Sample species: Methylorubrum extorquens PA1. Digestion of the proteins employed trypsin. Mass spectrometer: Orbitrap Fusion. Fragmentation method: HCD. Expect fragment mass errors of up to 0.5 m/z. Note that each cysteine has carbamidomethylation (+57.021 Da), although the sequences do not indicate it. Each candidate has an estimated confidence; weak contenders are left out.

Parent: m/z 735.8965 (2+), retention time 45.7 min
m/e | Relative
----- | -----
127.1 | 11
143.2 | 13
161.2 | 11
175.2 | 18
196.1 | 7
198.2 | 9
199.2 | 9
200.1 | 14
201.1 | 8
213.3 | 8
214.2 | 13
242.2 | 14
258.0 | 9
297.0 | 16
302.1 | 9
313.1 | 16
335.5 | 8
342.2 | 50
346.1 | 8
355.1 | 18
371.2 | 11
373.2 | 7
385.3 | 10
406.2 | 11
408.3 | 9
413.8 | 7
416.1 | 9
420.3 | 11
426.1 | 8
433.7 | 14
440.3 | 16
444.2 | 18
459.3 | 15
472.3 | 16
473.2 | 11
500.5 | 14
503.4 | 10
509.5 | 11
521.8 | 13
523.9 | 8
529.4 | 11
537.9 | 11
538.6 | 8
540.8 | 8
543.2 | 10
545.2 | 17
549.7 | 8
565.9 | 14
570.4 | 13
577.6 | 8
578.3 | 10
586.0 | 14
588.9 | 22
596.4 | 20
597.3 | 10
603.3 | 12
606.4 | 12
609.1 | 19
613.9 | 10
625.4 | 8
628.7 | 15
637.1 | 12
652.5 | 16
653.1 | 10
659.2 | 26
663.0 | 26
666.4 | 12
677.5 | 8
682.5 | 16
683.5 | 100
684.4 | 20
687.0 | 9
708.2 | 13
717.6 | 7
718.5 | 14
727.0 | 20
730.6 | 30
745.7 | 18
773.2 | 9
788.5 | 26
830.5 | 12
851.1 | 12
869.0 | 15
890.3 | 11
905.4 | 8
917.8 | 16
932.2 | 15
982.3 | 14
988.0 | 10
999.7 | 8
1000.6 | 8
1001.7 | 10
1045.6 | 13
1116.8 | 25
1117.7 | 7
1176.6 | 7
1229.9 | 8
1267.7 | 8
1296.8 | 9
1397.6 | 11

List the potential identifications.
- GMIAVGSGDPLAARR 99%

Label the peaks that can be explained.
* 161.2 = a(2)
* 175.2 = y(1)
* 302.1 = b(3)
* 355.1 = b(4)-H2O
* 373.2 = b(4)
* 385.3 = y(3)-NH3
* 472.3 = b(5)
* 500.5 = y(10)^2+
* 529.4 = b(6)
* 549.7 = y(11)^2+
* 683.5 = y(6)
* 684.4 = y(6) M+1
* 727.0 = precursor-H2O^2+
* 788.5 = b(9)
* 999.7 = y(10)
* 1296.8 = b(14)